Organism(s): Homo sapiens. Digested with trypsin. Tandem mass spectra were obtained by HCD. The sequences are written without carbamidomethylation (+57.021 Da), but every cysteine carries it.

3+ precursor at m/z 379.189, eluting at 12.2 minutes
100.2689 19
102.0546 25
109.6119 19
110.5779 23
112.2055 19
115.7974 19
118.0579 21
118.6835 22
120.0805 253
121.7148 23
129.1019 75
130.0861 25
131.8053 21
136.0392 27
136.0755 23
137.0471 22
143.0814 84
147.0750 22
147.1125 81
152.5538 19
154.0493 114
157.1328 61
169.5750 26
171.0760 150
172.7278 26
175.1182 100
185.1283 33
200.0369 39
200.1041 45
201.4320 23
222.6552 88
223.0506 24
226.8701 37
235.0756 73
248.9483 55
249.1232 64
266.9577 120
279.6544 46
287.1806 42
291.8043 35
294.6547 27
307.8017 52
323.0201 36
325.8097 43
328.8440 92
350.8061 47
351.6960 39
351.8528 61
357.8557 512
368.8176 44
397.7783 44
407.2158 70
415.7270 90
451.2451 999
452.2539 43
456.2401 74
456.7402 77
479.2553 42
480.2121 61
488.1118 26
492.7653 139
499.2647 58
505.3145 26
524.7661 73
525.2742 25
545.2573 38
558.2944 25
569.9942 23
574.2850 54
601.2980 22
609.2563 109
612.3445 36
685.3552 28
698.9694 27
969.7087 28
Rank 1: SM[Oxidation]AQEEIRR 99%
Calculated mass: 1134.5452 Da
Explained intensity: 46%
Backbone bonds with an ion: 7 of 8
From protein: ATP-binding cassette sub-family A member 2 (ABCA2, Q9BZC7)
Protein positions: 1093-1101
Residues whose order the peaks leave open: I7-R8
Explained peaks: {"y1": 175.1182, "y3++": 222.6552, "y4++": 287.1806, "y5++": 351.6960, "y6++": 415.7270, "y7++": 451.2451, "y8++": 524.7661, "b2": 235.0756, "y5-NH3": 685.3552, "y6-NH3++": 407.2158, "y8-CH4SO++": 492.7653, "b2-CH4SO": 171.0760, "p-CH4SO+++": 357.8557, "Imm-E": 102.0546}